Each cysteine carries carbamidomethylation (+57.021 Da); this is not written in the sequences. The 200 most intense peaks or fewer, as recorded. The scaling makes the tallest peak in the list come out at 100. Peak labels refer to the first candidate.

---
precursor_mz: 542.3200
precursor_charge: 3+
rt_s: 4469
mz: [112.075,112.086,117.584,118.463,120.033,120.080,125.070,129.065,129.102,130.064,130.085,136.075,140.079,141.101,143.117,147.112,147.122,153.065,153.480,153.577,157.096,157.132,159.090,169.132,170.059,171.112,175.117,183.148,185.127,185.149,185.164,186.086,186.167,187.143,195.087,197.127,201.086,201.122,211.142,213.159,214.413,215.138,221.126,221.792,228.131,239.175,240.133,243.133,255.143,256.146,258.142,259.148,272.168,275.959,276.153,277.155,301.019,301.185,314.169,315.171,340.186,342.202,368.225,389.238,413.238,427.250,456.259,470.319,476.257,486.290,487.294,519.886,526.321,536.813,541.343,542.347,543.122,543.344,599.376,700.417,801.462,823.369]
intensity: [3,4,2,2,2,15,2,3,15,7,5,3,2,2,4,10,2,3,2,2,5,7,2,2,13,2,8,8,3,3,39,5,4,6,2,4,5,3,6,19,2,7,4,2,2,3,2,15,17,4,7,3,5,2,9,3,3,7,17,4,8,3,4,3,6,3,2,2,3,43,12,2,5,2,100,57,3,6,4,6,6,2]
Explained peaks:
y1: 147.112
y2: 276.153
y3: 389.238
y4: 486.290
y5: 599.376
y6: 700.417
y7: 801.462
b2: 213.159
b5: 526.321
y1-H2O: 129.102
y1-NH3: 130.085
y2-H2O: 258.142
y6-NH3++: 342.202
y8-H2O++: 456.259
a2: 185.164
int. LEA: 314.169
int. PIE: 340.186
int. VLEA: 413.238
int. LEAI: 427.250
a2 iso1: 186.167
y2-H2O iso1: 259.148
y2 iso1: 277.155
int. LEA iso1: 315.171
y4 iso1: 487.294
Plausible peptides:
- IVLEAIGQTTIPIEK (99%)
PTMs: none
Monoisotopic mass: 1623.9447 Da
Precursor mass error: -4.0 ppm
Explained intensity: 37%
Protein match: 2,3-bisphosphoglycerate-dependent phosphoglycerate mutase (gpmA, A0A0K2G771)
Position in protein: 65-79
Precursor neutral mass: 1623.938 Da
Order not shown by the fragments: I1-V2, L3-A5, I6-Q8

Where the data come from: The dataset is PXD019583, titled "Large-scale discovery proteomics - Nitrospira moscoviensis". The sample is from Nitrospira moscoviensis. Sample conditions: run type: fraction series; strain: M-1; genome: NZ_CP011801.1; material: cells; medium: NOB mineral salts medium with nitrite; setting: membrane bioreactor, steady state; extract: soluble protein fraction, high pH reversed-phase fractionated; fraction: high pH fraction 6. Protease for the digest: trypsin. Spectra were acquired on Q Exactive.